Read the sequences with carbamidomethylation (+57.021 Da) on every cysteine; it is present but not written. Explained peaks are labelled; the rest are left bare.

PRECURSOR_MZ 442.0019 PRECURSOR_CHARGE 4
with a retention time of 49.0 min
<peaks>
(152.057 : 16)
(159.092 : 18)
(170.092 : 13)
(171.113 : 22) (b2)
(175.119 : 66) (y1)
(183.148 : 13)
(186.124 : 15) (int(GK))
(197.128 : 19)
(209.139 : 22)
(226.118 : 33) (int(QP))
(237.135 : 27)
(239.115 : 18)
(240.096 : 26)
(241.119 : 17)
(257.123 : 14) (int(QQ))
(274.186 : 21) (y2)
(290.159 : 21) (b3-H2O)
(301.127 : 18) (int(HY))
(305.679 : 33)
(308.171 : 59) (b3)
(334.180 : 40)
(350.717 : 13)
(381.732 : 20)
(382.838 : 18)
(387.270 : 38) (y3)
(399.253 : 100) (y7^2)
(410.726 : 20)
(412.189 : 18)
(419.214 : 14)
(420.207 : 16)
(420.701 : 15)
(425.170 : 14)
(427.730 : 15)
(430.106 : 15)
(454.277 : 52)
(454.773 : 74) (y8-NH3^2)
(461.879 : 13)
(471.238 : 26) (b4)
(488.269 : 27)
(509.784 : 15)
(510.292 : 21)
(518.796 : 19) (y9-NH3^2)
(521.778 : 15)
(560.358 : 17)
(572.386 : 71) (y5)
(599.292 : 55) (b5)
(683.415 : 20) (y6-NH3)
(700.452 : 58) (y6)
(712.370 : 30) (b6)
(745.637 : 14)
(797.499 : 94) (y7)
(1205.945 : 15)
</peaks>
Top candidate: GLHYQIQQPQGKLVR 99%
Elemental formula: C79H129N25O21 | Calculated mass: 1763.9795 Da | Error: -0.6 ppm | Matched intensity: 58% | Bonds covered: 11 of 14 | Source protein: dTDP-4-dehydrorhamnose 3,5-epimerase (rfbC, Q1LJS1) | Protein positions: 62-76 | Precursor neutral mass: 1763.978 Da | Order taken from the database: G1-L2, G11-K12

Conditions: Origin (species): Cupriavidus metallidurans CH34. Sample details: medium: Tris-buffered mineral salt medium with sodium gluconate. Digested with trypsin. Precursors were fragmented using HCD; instrument: Orbitrap Exploris 480.